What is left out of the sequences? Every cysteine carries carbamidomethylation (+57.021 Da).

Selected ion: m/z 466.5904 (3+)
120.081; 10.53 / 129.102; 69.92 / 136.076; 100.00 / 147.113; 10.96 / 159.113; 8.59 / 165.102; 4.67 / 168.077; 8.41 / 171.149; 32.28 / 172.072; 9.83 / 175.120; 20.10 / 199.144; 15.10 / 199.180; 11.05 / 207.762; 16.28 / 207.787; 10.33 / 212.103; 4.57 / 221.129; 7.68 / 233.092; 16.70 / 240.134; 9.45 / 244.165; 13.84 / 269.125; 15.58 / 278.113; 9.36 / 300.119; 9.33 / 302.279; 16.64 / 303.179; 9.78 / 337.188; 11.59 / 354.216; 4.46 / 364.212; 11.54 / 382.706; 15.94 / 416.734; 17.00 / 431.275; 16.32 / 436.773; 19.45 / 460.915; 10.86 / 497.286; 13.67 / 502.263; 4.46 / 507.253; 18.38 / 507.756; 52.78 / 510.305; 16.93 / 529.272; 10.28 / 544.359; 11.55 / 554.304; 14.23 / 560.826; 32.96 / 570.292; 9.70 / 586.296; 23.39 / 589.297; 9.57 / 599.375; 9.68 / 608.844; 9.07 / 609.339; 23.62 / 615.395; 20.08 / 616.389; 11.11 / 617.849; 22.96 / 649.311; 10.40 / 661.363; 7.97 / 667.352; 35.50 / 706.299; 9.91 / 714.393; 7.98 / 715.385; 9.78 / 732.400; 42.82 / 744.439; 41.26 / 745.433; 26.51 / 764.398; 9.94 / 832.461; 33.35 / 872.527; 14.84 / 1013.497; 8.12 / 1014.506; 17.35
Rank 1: YNTFKEALKQR 0.99
Mods: none
Formula: C63H100N18O18
Calculated monoisotopic mass: 1396.7463 Da
Bonds covered: 10 of 10
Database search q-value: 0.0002
Observed mass: 1396.749 Da
Order not fixed by the main ion series: none
Peak annotations: [(120.08, "imm(F)"), (136.08, "imm(Y)"), (175.12, "y1"), (278.11, "b2"), (303.18, "y2"), (364.21, "y6-NH3^2"), (431.28, "y3"), (436.77, "y7^2"), (460.92, "precursor-NH3^3"), (510.31, "y8^2"), (544.36, "y4"), (560.83, "y9^2"), (608.84, "y10-H2O^2"), (609.34, "y10-NH3^2"), (615.40, "y5"), (617.85, "y10^2"), (744.44, "y6"), (872.53, "y7")]

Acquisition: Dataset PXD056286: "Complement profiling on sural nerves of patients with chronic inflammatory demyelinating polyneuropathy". The sample analysed here came from Homo sapiens. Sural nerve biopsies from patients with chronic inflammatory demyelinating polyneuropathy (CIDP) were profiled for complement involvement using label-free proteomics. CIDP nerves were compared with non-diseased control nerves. The proteins underwent trypsin digestion. Precursors were fragmented using HCD; instrument: Q Exactive HF.